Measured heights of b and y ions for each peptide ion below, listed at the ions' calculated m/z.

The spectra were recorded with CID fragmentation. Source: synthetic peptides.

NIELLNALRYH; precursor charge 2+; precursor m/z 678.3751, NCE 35
228.134, 20.0 <b2>
319.140, 24.0 <y2>
357.177, 32.0 <b3>
387.206, 2.0 <y6++>
443.748, 3.0 <y7++>
470.261, 33.0 <b4>
475.241, 45.0 <y3>
500.290, 9.0 <y8++>
519.309, 10.0 <b9++>
564.812, 64.0 <y9++>
583.345, 13.0 <b5>
588.325, 47.0 <y4>
600.840, 6.0 <b10++>
621.354, 18.0 <y10++>
659.362, 34.0 <y5>
697.388, 4.0 <b6>
768.425, 20.0 <b7>
773.405, 100.0 <y6>
881.509, 6.0 <b8>
886.489, 79.0 <y7>
999.573, 45.0 <y8>
1037.610, 62.0 <b9>
1128.616, 40.0 <y9>
1200.674, 79.0 <b10>

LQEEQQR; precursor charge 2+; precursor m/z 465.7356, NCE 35
175.119, 3.0 <y1>
242.150, 34.0 <b2>
303.178, 5.0 <y2>
371.193, 8.0 <b3>
409.194, 16.0 <y6++>
431.236, 7.0 <y3>
500.235, 3.0 <b4>
560.279, 15.0 <y4>
628.294, 2.0 <b5>
689.321, 100.0 <y5>
756.352, 2.0 <b6>
817.380, 1.0 <y6>

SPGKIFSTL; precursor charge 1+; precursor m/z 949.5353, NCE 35
370.208, 14.0 <b4>
467.250, 2.0 <y4>
483.293, 49.0 <b5>
580.334, 3.0 <y5>
630.361, 56.0 <b6>
708.429, 12.0 <y6>
717.393, 49.0 <b7>
765.451, 57.0 <y7>
818.441, 100.0 <b8>
862.503, 5.0 <y8>

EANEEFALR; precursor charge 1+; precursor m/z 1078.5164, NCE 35
359.240, 5.0 <y3>
444.173, 4.0 <b4>
506.309, 71.0 <y4>
573.215, 5.0 <b5>
635.351, 75.0 <y5>
720.284, 6.0 <b6>
764.394, 10.0 <y6>
791.321, 6.0 <b7>
878.437, 14.0 <y7>
904.405, 12.0 <b8>
949.474, 100.0 <y8>